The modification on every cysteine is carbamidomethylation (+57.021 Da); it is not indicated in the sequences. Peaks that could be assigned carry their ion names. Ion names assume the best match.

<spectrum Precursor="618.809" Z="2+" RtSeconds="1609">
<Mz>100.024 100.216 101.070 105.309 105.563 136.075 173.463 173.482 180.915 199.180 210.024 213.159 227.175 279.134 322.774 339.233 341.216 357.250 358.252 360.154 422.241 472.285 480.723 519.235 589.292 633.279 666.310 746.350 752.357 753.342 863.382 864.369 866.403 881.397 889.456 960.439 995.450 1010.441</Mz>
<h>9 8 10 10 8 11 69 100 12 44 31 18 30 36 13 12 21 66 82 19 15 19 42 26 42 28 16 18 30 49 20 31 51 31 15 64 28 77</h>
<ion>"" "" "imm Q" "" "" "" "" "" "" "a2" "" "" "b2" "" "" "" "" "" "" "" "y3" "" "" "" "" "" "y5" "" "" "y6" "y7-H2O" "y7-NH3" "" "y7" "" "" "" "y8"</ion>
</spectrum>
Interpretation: LLEQSEDFQK
Conf.: high, 99%
Lower-ranked matches: n/a
Mods: none
Elemental formula: C54H85N13O20
Calculated monoisotopic mass: 1235.6034 Da
Backbone bonds with an ion: 5 of 9
Source protein: protein-serine/threonine phosphatase (ptc3, B6K5C3)
Measured neutral mass: 1235.603 Da
Order taken from the database: E6-D7, F8-K10

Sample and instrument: Organism of origin: Schizosaccharomyces japonicus. Conditions of this sample: material: vegetative cells; genotype: Pab2-TurboID fusion; treatment: bait: Pab2-TurboID proximity labeling; extract: streptavidin enrichment of biotinylated proteins. Proteins were digested with trypsin. Tandem mass spectra were obtained on Orbitrap Fusion by means of HCD fragmentation.